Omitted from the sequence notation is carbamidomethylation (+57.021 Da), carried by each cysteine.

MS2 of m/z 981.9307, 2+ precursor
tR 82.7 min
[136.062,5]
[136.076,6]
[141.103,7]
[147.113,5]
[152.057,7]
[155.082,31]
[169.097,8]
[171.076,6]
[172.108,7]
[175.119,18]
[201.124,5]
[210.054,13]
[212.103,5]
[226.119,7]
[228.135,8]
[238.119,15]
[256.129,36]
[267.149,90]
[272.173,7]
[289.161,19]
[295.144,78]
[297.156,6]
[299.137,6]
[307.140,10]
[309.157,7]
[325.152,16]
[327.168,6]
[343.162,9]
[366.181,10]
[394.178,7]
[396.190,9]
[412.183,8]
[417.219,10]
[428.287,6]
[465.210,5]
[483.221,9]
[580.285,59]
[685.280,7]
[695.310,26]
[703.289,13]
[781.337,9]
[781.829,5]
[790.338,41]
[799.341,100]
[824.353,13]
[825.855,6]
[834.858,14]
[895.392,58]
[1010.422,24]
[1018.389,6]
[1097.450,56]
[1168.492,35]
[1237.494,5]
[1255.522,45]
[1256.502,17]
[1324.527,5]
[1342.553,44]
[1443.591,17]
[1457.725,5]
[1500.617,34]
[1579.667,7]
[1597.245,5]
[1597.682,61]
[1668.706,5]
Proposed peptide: FFAPGTSSASDAEDYQGGR
How sure: near certain
Mods: none | Elemental formula: C84H119N23O32 | Monoisotopic mass: 1961.8391 Da | Precursor error: +3.9 ppm | Explained intensity: 82% | Cleavages seen: 16 of 18 | Measured neutral mass: 1961.847 Da | Order taken from the database: none
Annotated peaks:
[136.062,5] [?]
[136.076,6] [imm. Y]
[141.103,7] [internal-AP-CO]
[147.113,5] [?]
[152.057,7] [?]
[155.082,31] [internal-PG]
[169.097,8] [internal-AP]
[171.076,6] [?]
[172.108,7] [?]
[175.119,18] [y1]
[201.124,5] [?]
[210.054,13] [?]
[212.103,5] [?]
[226.119,7] [internal-APG]
[228.135,8] [?]
[238.119,15] [internal-PGT-H2O]
[256.129,36] [internal-PGT]
[267.149,90] [a2]
[272.173,7] [?]
[289.161,19] [y3]
[295.144,78] [b2]
[297.156,6] [?]
[299.137,6] [?]
[307.140,10] [?]
[309.157,7] [?]
[325.152,16] [?]
[327.168,6] [internal-APGT]
[343.162,9] [internal-PGTS]
[366.181,10] [b3]
[394.178,7] [?]
[396.190,9] [?]
[412.183,8] [?]
[417.219,10] [y4]
[428.287,6] [?]
[465.210,5] [?]
[483.221,9] [?]
[580.285,59] [y5]
[685.280,7] [?]
[695.310,26] [y6]
[703.289,13] [?]
[781.337,9] [?]
[781.829,5] [?]
[790.338,41] [y16-H2O^2]
[799.341,100] [y16^2]
[824.353,13] [y7]
[825.855,6] [y17-H2O^2]
[834.858,14] [y17^2]
[895.392,58] [y8]
[1010.422,24] [y9]
[1018.389,6] [?]
[1097.450,56] [y10]
[1168.492,35] [y11]
[1237.494,5] [y12-H2O]
[1255.522,45] [y12]
[1256.502,17] [?]
[1324.527,5] [y13-H2O]
[1342.553,44] [y13]
[1443.591,17] [y14]
[1457.725,5] [?]
[1500.617,34] [y15]
[1579.667,7] [y16-H2O]
[1597.245,5] [?]
[1597.682,61] [y16]
[1668.706,5] [y17]

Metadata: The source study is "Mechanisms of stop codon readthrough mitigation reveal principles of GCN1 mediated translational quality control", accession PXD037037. The study covers Caenorhabditis elegans and Homo sapiens. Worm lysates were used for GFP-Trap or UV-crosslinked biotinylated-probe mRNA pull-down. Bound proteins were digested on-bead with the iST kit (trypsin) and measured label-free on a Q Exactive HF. Enzyme: trypsin. Instrument: Q Exactive HF; fragmentation: HCD.